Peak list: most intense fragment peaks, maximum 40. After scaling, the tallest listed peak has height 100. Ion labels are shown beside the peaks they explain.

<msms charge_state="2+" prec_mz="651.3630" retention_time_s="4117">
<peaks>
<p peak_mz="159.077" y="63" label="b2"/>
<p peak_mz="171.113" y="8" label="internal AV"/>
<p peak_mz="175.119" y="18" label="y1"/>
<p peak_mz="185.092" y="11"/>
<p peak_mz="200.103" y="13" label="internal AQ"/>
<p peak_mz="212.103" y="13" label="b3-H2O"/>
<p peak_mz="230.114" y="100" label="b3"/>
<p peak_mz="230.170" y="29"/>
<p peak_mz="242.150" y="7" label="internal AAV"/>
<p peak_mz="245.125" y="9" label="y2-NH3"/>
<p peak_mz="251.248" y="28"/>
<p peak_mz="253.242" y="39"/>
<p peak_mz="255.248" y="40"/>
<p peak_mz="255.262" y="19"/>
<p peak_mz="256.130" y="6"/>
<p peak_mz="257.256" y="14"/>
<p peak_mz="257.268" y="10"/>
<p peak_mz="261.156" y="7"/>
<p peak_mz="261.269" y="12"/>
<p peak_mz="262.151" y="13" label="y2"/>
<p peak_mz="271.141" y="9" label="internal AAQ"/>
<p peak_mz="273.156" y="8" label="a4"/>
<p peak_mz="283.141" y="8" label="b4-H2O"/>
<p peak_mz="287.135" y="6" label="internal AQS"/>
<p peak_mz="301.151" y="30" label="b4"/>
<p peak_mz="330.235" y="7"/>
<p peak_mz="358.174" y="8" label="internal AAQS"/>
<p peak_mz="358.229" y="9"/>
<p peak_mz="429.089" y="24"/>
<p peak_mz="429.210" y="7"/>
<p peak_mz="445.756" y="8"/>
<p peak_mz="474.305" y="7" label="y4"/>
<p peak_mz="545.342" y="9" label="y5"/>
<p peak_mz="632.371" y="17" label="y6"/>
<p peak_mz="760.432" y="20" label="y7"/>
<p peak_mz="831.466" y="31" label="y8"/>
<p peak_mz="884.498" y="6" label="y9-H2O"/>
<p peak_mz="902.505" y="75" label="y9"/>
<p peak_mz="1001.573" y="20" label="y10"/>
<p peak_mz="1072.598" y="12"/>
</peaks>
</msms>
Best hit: TGAAVAAQSAVLSR, 99%
PTMs: none
Formula: C54H96N18O19
Explained intensity: 64%
Organism: Cyprinodon variegatus
Neutral mass: 1300.711 Da
Residues the ladder does not order: T1-G2, V11-L12

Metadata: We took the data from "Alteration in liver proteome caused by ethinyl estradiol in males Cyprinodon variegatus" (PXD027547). The biological source of the sample is Cyprinodon variegatus. The sample: run type: fraction series; material: liver; sex: male; TMT mix: 5 ethinyl estradiol 100 ng/L pools and 5 solvent control (DMSO) pools; time: 7 days exposure. The peptides come from proteins digested with trypsin. Run on LTQ Orbitrap Elite.